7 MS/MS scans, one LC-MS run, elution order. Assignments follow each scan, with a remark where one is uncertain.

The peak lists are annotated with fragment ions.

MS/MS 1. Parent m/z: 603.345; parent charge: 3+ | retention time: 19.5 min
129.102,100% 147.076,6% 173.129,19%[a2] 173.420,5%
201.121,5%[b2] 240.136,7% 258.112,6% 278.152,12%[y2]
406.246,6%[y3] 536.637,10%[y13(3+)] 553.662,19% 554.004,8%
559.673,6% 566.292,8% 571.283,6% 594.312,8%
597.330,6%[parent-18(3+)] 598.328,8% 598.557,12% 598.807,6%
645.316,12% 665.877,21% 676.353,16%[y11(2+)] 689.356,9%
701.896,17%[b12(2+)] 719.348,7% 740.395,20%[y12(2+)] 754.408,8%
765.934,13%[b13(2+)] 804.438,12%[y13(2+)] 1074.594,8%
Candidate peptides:
* SLKKAFSRQNIEKKM | very likely

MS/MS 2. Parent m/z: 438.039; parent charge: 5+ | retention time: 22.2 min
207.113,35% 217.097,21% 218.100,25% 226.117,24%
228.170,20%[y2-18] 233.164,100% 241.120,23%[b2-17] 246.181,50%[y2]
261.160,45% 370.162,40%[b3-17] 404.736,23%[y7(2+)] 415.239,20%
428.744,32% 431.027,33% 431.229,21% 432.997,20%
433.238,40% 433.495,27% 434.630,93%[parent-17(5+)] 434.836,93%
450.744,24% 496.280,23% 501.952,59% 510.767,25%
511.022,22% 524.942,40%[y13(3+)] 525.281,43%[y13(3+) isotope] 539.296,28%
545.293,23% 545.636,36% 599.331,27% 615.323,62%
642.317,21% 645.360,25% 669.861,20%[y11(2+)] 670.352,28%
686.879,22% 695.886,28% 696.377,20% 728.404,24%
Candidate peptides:
* KEEVKSFMDRKKGFTEVK | toss-up

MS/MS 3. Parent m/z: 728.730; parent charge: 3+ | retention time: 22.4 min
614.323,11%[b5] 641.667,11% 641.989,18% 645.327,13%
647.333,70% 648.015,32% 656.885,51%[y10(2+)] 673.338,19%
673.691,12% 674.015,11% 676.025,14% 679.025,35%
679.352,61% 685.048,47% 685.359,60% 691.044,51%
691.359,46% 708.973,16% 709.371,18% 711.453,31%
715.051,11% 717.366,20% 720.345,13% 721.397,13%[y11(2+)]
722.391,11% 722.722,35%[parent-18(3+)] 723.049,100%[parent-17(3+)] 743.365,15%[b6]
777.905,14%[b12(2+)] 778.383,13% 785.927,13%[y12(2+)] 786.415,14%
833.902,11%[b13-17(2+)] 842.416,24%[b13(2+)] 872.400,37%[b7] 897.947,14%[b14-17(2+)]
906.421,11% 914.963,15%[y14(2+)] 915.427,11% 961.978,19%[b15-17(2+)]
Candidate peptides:
* KAREEEEQRRIEEQKLL | very likely

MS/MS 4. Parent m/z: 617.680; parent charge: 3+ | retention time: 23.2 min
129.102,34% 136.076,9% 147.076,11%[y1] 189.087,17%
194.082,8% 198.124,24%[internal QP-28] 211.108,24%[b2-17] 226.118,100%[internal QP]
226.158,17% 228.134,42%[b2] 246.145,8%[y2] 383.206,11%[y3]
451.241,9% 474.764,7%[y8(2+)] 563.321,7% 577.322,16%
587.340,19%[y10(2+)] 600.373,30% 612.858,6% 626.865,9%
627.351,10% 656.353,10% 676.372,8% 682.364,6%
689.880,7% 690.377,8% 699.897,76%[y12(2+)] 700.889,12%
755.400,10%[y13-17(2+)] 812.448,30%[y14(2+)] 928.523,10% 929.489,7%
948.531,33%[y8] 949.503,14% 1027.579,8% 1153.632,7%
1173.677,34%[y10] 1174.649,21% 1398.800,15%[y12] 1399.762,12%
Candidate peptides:
* VQPQPQPKPQVQLHVQ | very likely

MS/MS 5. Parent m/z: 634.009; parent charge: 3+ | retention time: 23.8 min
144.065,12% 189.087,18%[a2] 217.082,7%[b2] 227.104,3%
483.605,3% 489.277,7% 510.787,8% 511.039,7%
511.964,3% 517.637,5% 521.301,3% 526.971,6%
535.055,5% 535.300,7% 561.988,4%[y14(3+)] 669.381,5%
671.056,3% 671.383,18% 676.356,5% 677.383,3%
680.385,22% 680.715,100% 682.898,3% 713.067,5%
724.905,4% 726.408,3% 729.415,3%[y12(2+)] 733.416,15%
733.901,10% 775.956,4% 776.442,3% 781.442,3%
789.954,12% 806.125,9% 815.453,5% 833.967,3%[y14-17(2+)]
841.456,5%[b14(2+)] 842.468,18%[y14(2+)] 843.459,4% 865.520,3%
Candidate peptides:
* DTPELQRIKKTQDQIS | toss-up

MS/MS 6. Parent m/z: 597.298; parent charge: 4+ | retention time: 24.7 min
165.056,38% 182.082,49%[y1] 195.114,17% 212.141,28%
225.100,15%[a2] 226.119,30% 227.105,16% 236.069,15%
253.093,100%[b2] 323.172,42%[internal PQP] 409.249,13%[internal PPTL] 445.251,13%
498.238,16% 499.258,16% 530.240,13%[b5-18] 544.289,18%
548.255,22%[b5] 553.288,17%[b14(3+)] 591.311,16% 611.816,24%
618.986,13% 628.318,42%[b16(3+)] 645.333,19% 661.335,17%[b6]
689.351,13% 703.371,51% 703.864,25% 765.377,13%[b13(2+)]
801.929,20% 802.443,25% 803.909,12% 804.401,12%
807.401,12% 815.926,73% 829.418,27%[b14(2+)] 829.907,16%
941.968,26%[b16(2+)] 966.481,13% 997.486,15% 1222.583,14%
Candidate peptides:
* DHPPTLPLQQHQHQPQPPQY | very likely

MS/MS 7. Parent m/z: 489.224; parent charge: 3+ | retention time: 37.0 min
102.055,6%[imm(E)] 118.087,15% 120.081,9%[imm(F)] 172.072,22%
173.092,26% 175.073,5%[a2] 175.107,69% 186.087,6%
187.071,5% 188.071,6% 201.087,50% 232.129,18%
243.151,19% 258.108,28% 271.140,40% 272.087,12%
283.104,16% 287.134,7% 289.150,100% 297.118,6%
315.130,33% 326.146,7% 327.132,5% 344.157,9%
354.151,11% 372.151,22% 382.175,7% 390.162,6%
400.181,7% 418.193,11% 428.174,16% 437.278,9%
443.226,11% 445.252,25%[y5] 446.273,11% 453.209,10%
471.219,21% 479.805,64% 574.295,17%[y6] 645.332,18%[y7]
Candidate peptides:
* DSGEGDFLAEGGGVR | toss-up

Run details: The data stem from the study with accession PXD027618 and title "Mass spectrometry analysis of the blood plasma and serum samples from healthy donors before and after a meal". Taxonomy: Homo sapiens. Healthy donors gave serum before a meal and 3, 5, 7 and 9 h after a meal to follow how microbiota-derived (non-human) peptides in the bloodstream change over time after food intake. Serum peptidomes were searched against a combined human and human-microbiota protein database. Conditions of this sample: material: blood serum; clinical group: healthy; extract: endogenous peptides (below 10 kDa ultrafiltrate, C18 desalted). No protease was used to prepare these peptides. MS instrument: Q Exactive HF.